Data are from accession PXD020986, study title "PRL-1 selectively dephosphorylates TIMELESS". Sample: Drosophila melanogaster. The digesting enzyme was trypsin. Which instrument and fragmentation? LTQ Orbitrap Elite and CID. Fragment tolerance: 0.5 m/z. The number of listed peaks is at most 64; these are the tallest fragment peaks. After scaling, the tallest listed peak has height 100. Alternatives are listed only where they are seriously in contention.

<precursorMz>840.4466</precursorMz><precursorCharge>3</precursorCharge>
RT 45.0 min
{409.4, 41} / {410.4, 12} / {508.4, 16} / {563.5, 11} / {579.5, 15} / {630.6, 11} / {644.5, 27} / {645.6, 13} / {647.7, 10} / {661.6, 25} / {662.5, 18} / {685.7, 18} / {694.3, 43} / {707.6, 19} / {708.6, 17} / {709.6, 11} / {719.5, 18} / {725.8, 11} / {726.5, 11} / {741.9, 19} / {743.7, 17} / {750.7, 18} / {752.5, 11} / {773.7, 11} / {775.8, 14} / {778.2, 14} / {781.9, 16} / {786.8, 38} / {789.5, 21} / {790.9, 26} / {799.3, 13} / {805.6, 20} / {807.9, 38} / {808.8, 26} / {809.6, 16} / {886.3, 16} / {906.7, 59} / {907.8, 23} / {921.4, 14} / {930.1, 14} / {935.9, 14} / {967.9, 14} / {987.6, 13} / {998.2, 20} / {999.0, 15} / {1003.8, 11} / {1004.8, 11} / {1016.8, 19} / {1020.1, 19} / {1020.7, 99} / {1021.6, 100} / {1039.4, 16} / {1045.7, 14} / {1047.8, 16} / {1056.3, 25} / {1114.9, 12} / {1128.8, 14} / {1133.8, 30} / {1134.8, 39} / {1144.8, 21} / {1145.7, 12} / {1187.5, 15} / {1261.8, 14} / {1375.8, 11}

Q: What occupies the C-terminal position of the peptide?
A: It is lysine (K).

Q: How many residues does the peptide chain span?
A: A total of 21 residues.

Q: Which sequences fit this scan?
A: YKQQIQNLQNQINAQQAVYVK - 99%

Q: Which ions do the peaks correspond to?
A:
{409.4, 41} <y3> / {410.4, 12} <y3 13C> / {508.4, 16} <y4> / {563.5, 11} <unassigned> / {579.5, 15} <y5> / {630.6, 11} <unassigned> / {644.5, 27} <b5-NH3> / {645.6, 13} <b5-NH3 13C> / {647.7, 10} <unassigned> / {661.6, 25} <b5> / {662.5, 18} <unassigned> / {685.7, 18} <unassigned> / {694.3, 43} <b11^2+> / {707.6, 19} <y6> / {708.6, 17} <unassigned> / {709.6, 11} <unassigned> / {719.5, 18} <unassigned> / {725.8, 11} <unassigned> / {726.5, 11} <unassigned> / {741.9, 19} <unassigned> / {743.7, 17} <unassigned> / {750.7, 18} <b12^2+> / {752.5, 11} <y13^2+> / {773.7, 11} <unassigned> / {775.8, 14} <unassigned> / {778.2, 14} <unassigned> / {781.9, 16} <unassigned> / {786.8, 38} <unassigned> / {789.5, 21} <b6> / {790.9, 26} <unassigned> / {799.3, 13} <unassigned> / {805.6, 20} <unassigned> / {807.9, 38} <b13^2+> / {808.8, 26} <unassigned> / {809.6, 16} <unassigned> / {886.3, 16} <unassigned> / {906.7, 59} <y8> / {907.8, 23} <y8 13C> / {921.4, 14} <unassigned> / {930.1, 14} <y16^2+> / {935.9, 14} <unassigned> / {967.9, 14} <unassigned> / {987.6, 13} <unassigned> / {998.2, 20} <unassigned> / {999.0, 15} <unassigned> / {1003.8, 11} <unassigned> / {1004.8, 11} <unassigned> / {1016.8, 19} <b8> / {1020.1, 19} <unassigned> / {1020.7, 99} <y9> / {1021.6, 100} <unassigned> / {1039.4, 16} <unassigned> / {1045.7, 14} <unassigned> / {1047.8, 16} <unassigned> / {1056.3, 25} <b18^2+> / {1114.9, 12} <y19^2+> / {1128.8, 14} <b19-H2O^2+> / {1133.8, 30} <y10> / {1134.8, 39} <unassigned> / {1144.8, 21} <b9> / {1145.7, 12} <b9 13C> / {1187.5, 15} <b20^2+> / {1261.8, 14} <y11> / {1375.8, 11} <y12>

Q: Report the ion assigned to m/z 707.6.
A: The annotation at m/z 707.6 is y6, which stands for the last 6 residues (QAVYVK), charge 1+.